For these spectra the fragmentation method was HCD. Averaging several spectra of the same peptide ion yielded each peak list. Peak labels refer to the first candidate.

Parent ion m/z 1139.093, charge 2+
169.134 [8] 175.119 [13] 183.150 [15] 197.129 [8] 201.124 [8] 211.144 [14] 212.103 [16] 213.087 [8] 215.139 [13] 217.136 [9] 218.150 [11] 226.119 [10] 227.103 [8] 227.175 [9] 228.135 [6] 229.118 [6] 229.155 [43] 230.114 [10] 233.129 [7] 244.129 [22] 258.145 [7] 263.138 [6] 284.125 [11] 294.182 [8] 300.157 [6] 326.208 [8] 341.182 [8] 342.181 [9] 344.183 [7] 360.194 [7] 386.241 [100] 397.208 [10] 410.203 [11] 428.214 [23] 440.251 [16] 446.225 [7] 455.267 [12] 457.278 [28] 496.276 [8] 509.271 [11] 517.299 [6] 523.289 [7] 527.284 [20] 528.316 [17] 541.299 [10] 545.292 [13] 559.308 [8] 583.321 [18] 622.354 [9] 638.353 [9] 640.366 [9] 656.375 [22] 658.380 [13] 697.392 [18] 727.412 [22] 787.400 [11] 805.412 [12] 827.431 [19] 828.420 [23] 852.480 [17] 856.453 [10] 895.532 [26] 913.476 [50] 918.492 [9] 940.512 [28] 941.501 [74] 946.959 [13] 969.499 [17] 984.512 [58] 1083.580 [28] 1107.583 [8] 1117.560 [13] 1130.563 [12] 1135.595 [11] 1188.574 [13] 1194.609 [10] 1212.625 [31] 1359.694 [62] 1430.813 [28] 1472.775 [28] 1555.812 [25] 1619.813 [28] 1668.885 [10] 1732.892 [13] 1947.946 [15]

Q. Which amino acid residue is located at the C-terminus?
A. Lysine, K.

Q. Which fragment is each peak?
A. y4 at 386.24, y15 at 1359.69, y12 at 984.51, y11 at 913.48, y14 at 1212.63, y5 at 457.28, y17 at 1619.81, y13 at 1083.58, y16 at 1472.78, y17-CH4SO at 1555.81, y9 at 727.41, y8 at 656.38, b6-H2O at 527.28, y6 at 528.32, y5-NH3 at 440.25, b6 at 545.29, b7 at 658.38, y18 at 1732.89, b8 at 805.41, b8-H2O at 787.40, y2 at 218.15, y18-CH4SO at 1668.89, b11 at 1194.61, y10 at 856.45, b7-H2O at 640.37, b9 at 918.49, internal LI at 227.18, y2-NH3 at 201.12, internal GSL at 258.15, internal VAG at 228.14, a6 at 517.30, internal EV at 229.12, internal EVA at 300.16

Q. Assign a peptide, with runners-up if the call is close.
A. VSTGSLIM[Oxidation]IFEVAGEAGAAAPAAK (0.98)

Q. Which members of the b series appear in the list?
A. b6, b7, b8, b9 and b11.

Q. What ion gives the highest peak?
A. That peak, m/z 386.241, is y4: the last 4 residues (PAAK), charge 1+.

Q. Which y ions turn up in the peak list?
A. y2, y4, y5, y6, y8, y9, y10, y11, y12, y13, y14, y15, y16, y17 and y18.

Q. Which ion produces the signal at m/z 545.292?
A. The ion at m/z 545.292 is b6, corresponding to the first 6 residues (VSTGSL), charge 1+.